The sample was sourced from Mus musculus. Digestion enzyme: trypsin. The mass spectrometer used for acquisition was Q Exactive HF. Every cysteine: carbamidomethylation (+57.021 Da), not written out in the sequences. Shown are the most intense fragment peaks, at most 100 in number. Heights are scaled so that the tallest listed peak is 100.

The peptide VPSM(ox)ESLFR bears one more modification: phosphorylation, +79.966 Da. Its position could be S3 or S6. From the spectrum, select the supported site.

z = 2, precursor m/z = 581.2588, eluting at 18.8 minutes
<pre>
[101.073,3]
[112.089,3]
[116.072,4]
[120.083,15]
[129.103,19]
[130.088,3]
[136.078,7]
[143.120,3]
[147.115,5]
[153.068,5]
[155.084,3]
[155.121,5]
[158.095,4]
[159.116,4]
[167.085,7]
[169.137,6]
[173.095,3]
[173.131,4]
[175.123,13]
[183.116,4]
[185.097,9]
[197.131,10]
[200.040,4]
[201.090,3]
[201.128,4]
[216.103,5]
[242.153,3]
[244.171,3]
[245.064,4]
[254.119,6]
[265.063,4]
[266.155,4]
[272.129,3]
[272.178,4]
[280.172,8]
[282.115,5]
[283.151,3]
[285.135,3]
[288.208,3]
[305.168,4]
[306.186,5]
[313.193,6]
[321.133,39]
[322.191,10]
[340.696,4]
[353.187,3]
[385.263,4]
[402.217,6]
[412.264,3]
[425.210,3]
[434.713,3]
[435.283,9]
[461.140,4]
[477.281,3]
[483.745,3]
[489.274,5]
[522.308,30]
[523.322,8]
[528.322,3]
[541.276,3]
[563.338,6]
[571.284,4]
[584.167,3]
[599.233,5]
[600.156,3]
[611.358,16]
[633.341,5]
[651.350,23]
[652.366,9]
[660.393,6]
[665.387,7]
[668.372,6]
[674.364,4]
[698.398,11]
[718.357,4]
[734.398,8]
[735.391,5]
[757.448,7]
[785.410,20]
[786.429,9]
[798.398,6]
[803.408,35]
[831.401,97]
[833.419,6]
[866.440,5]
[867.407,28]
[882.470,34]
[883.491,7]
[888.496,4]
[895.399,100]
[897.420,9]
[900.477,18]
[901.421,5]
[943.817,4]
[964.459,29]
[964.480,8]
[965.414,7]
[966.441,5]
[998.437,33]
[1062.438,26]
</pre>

The observation of y4 at 522.308, y5 at 651.350 and y6 at 798.398 is consistent with S3 and inconsistent with S6. Result: site S3, VPS(ph)M(ox)ESLFR.

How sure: very high
Ions assigned: R-17 immonium = 112.09, F immonium = 120.08, y1-17 = 158.10, a2 = 169.14, y1 = 175.12, b2 = 197.13, b3-98 = 266.16, y2-17 = 305.17, y2 = 322.19, y4 = 522.31, y5-18 = 633.34, y5 = 651.35, y6 = 798.40, y7-98 = 867.41, y8-98 = 964.46, y8-64 = 998.44, y8 = 1062.44